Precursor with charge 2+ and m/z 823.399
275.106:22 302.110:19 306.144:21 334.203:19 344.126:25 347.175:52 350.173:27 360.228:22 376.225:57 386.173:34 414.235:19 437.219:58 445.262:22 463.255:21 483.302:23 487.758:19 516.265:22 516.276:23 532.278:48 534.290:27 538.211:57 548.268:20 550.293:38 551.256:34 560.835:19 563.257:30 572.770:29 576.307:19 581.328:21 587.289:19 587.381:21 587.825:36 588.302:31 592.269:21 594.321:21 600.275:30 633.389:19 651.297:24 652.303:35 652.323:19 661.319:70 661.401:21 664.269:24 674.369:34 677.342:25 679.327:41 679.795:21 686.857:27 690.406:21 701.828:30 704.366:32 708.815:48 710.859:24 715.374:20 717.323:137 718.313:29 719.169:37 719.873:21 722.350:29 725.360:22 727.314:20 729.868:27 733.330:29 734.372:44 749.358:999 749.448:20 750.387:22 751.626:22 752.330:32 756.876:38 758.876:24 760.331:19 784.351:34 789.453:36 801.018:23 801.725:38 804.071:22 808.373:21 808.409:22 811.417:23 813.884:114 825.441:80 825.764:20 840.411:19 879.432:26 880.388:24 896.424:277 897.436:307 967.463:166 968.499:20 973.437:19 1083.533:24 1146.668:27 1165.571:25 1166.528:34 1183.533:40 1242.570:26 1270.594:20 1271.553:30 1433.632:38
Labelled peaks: 437.219 (y3 +FRD); 551.256 (y4 +N); 652.303 (y5 +T); 749.358 (y6 +P); 896.424 (y7 +F); 967.463 (y8 +A); 1183.533 (y10 +SE); 592.269 (y10²⁺); 1433.632 (y12 +YS); 717.323 (y12²⁺); 376.225 (b3 +VLY); 463.255 (b4 +S); 550.293 (b5 +S); 679.327 (b6 +E); 897.436 (b8 +AF); 756.876 (b13²⁺); 1166.528 (y10-NH3); 708.815 (y12-NH3²⁺); 532.278 (b5-H2O); 661.319 (b6-H2O); 879.432 (b8-H2O)
Ranking: {"VLYSSEAFPTNFRD": "99%"}
PTMs: none; Chemical formula: C75H108N18O24; Calculated mass: 1644.7784 Da; Share of listed intensity explained: 54%; Bond coverage: 11 of 13; Neutral mass: 1644.783 Da

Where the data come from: Organism of origin: Bos taurus. Sample conditions: material: feces; setting: rewilded free-ranging herd, forest and coastal foraging; extract: microbial cell protein, in-gel tryptic digest. Protein cleavage by trypsin. Tandem mass spectra were obtained on timsTOF Pro.